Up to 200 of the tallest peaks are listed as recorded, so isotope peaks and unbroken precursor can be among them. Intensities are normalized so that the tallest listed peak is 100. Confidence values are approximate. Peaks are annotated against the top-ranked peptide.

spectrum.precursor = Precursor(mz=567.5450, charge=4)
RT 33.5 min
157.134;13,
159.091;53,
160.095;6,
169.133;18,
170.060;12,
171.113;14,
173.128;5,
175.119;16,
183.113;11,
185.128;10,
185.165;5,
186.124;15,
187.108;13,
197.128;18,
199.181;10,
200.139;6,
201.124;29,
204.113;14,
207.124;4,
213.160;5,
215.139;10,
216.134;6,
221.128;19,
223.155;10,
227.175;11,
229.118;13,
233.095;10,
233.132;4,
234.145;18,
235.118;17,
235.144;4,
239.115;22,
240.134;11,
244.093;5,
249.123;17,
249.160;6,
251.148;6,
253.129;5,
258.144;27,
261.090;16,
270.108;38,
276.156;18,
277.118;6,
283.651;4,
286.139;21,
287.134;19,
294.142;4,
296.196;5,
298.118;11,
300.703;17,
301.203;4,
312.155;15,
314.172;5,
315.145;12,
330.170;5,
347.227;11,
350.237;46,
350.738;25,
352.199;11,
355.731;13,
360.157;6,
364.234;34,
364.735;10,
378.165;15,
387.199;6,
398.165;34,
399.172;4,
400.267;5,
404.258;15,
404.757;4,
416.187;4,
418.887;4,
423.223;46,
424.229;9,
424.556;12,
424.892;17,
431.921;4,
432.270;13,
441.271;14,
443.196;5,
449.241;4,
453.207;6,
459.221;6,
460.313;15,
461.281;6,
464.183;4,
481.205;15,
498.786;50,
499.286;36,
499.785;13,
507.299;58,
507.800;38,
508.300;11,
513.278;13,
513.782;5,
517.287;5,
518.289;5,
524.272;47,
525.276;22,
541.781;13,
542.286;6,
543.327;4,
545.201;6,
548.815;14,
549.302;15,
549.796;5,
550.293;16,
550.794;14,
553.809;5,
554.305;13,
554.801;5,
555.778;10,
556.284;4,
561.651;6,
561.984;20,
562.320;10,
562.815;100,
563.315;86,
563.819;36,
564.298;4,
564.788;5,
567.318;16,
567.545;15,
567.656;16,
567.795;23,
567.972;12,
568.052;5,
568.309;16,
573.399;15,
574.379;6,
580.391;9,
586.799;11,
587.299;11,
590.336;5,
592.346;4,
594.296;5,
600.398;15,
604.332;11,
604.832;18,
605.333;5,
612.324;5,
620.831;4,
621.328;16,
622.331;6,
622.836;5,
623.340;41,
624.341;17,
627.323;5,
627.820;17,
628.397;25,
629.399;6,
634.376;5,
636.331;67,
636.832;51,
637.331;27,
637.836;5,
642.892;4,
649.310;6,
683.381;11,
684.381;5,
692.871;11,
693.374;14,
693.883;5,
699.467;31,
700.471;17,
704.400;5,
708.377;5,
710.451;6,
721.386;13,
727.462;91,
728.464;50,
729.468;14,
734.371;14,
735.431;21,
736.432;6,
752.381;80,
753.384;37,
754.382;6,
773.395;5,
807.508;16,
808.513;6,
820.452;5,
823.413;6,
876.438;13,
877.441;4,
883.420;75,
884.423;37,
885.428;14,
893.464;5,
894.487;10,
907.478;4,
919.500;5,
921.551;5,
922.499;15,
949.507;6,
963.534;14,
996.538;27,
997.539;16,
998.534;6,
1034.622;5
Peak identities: 276.156 [y(2)+], 423.223 [y(3)+], 524.272 [y(4)+], 623.340 [y(5)+], 752.381 [y(6)+], 883.420 [y(7)+], 432.270 [b(3)+], 628.397 [b(5)+], 727.462 [b(6)+], 364.234 [b(6)++], 441.271 [b(8)++], 498.786 [b(9)++], 562.815 [b(10)++], 636.331 [b(11)++], 424.556 [b(11)+++], 692.871 [b(12)++], 258.144 [y(2)-H2O+], 734.371 [y(6)-H2O+], 553.809 [b(10)-H2O++], 554.305 [b(10)-NH3++], 627.323 [b(11)-H2O++], 627.820 [b(11)-NH3++], 600.398 [a(5)+], 699.467 [a(6)+], 567.545 [prec++++], 270.108 [int(PGD)], 296.196 [int(PVV)], 360.157 [int(MEV)], 378.165 [int(TFE)], 398.165 [int(PGDQ)], 545.201 [int(PGDQM(ox))], 364.735 [b(6)++ isotope], 399.172 [int(PGDQ) isotope], 424.229 [y(3)+ isotope], 424.892 [b(11)+++ isotope], 499.286 [b(9)++ isotope], 499.785 [b(9)++ 2nd isotope], 525.276 [y(4)+ isotope], 554.801 [b(10)-NH3++ isotope], 563.315 [b(10)++ isotope], 563.819 [b(10)++ 2nd isotope], 567.795 [prec++++ isotope], 624.341 [y(5)+ isotope], 629.399 [b(5)+ isotope], 636.832 [b(11)++ isotope], 637.331 [b(11)++ 2nd isotope], 637.836 [b(11)++ 3rd isotope], 693.374 [b(12)++ isotope], 700.471 [a(6)+ isotope], 728.464 [b(6)+ isotope], 729.468 [b(6)+ 2nd isotope], 753.384 [y(6)+ isotope], 754.382 [y(6)+ 2nd isotope], 884.423 [y(7)+ isotope], 885.428 [y(7)+ 2nd isotope]
Candidates, best first:
* FKRPVVPGDQM(ox)IMEVTFEK - high, 99%
Modifications: oxidation on M11
Formula: C102H163N25O29S2
Explained intensity: 49%
Bond coverage: 13 of 18
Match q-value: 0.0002
Measured neutral mass: 2266.151 Da

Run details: The sample under study is from Salmonella enterica subsp. enterica serovar Cerro. Recorded for this sample: strain: Cerro 87; material: cell lysate pull-down; medium: LB; treatment: PT-modified DNA probe B12 pull-down. Proteolysis: trypsin. The data come from Q Exactive.